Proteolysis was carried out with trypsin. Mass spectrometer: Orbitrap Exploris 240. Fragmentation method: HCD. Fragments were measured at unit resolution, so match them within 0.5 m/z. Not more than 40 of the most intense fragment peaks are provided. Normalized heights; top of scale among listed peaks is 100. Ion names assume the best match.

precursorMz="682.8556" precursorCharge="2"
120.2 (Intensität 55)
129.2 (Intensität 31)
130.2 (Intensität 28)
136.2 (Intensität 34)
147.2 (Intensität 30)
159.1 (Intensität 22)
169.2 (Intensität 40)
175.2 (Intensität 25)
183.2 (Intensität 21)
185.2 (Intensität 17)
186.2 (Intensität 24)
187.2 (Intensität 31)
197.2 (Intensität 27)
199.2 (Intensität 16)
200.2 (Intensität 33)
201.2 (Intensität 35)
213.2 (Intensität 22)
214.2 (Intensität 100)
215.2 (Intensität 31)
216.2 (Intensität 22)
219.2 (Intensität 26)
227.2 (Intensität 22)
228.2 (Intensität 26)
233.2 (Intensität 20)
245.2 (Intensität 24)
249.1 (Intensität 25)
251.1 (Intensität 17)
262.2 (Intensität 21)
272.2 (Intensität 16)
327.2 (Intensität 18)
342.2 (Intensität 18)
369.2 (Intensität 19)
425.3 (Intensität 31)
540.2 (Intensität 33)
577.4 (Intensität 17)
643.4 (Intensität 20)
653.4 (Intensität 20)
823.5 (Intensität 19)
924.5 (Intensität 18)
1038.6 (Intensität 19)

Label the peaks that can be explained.
129.2 [y1-H2O], 136.2 [imm Y], 147.2 [y1], 186.2 [a2], 197.2 [b2-NH3], 214.2 [b2], 245.2 [y2-NH3], 262.2 [y2], 327.2 [b3], 425.3 [y3], 540.2 [y4], 653.4 [y5], 823.5 [y7], 924.5 [y8], 1038.6 [y9]

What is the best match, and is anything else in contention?
- VNINTGLIDYDK (99%)

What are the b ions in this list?
b2 and b3.

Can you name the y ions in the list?
y1, y2, y3, y4, y5, y7, y8 and y9.

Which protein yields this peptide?
Serine hydroxymethyltransferase (411796, A0A7M7GR85), residues 237 to 248.